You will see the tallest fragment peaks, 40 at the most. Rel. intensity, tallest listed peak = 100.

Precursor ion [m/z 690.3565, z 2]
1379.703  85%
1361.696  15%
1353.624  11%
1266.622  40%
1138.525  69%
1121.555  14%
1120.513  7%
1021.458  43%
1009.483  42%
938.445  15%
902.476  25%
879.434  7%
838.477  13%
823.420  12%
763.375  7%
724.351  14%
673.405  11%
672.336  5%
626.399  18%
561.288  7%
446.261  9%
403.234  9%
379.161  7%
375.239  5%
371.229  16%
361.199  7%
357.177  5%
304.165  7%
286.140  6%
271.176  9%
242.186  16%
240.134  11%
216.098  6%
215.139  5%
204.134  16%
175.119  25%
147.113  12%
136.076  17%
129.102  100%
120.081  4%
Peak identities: y1-H2O (129.102), immonium Y (136.076), y1 (147.113), y2 (204.134), b2 (242.186), ADV internal (286.140), b3 (371.229), y4 (446.261), y5 (561.288), y6 (724.351), y7 (823.420), y8 (938.445), y9 (1009.483), y10-H2O (1120.513), y10 (1138.525), y11 (1266.622), prec (1379.703)
Matches:
#1 LKEADVYDLEGK [high]
Molecular formula: C61H98N14O22 | Mass error: +0.3 ppm | Bonds covered: 10 of 11 | Precursor neutral mass: 1378.698 Da | Residues the ladder does not order: L9-E10

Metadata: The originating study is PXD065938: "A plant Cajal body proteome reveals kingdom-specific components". Derived from Nicotiana benthamiana. Experimental condition: material: leaf nuclear fractions and isolated Cajal bodies; extract: fluorescence-activated sorted nuclei and particles, crosslink reversed; method: label-free, Orbitrap Exploris 480, top20 HCD; pooled peak list. The sample was digested using trypsin. Multiply charged fragments may be listed at their singly charged m/z, since the data were charge-deconvoluted.